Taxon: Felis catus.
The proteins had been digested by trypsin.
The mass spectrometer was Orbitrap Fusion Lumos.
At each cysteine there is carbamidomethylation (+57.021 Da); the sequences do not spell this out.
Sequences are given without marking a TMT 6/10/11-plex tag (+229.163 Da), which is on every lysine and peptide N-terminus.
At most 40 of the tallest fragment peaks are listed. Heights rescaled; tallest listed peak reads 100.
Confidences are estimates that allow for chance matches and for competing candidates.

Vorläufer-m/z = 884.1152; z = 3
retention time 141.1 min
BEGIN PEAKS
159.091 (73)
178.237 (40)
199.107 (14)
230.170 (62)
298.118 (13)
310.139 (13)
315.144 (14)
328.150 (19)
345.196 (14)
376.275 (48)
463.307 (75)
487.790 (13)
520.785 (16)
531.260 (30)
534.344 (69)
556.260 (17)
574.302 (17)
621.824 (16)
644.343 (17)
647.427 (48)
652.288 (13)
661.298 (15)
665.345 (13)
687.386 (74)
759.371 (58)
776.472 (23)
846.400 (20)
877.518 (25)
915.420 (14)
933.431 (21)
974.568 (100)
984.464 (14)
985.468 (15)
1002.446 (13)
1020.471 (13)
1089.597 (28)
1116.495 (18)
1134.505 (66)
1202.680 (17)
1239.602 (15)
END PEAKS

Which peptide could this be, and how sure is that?
DGELDSSSNWQLDPTELASK [very high, 99%]

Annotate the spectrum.
974.568 y7 | 463.307 y2 | 159.091 immonium W | 534.344 y3 | 1134.505 b9 | 230.170 cleaved tag | 759.371 b5 | 376.275 y1 | 647.427 y4 | 531.260 b3 | 1089.597 y8 | 877.518 y6 | 776.472 y5 | 933.431 b7 | 846.400 b6 | 328.150 PTE internal | 1116.495 b9-H2O | 1202.680 y9 | 644.343 b4 | 345.196 b1 | 315.144 WQ internal | 915.420 b7-H2O | 199.107 PT internal | 487.790 y7 2+ | 1002.446 b8-H2O | 310.139 PTE-H2O internal | 1020.471 b8

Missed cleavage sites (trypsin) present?
There are none.

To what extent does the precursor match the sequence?
Computed m/z 884.1131, giving +2.3 ppm error.

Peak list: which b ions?
b1, b3, b4, b5, b6, b7, b8 and b9.